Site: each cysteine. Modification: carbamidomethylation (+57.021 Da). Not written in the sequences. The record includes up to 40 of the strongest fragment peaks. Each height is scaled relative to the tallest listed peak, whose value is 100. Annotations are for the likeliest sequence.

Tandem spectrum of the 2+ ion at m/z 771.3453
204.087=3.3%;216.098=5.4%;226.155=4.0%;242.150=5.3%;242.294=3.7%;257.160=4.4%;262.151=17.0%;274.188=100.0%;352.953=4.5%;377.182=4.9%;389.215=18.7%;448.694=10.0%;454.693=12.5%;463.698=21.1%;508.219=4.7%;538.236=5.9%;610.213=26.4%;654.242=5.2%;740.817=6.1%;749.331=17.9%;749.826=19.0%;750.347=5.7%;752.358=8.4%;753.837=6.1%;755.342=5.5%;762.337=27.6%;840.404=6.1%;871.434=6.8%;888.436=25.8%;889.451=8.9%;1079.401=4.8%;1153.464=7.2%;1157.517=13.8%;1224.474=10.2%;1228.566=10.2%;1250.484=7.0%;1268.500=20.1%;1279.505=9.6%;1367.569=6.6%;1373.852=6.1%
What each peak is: y2 (274.19), y3 (389.22), y8 (888.44), b2 (216.10), b6 (654.24), b11 (1153.46), b12 (1268.50), b13 (1367.57), y2-NH3 (257.16), b12-H2O (1250.48), parent-H2O²⁺ (762.34), QL internal (242.15)
Possible peptides:
1) SQLATDPSISDDVR plus a calcium ion in place of two protons (+37.947 Da), site not determined	25%
Precursor neutral mass: 1540.676 Da

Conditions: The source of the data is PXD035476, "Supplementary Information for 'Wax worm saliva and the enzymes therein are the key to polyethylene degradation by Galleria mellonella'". The origin of the sample is Galleria mellonella. Saliva diluted in Tris-Cl/NaCl/DTT/glycerol buffer; tryptic peptides separated on Easy-nLC 1000 with PepMap C18 (15 cm), 60 min gradient; Q Exactive HF, data-dependent top-15 HCD, positive mode; Sequest/Proteome Discoverer search. The sample: material: saliva; time: larva; medium: beeswax. Digestion protease: trypsin. The instrument in this experiment was Q Exactive HF.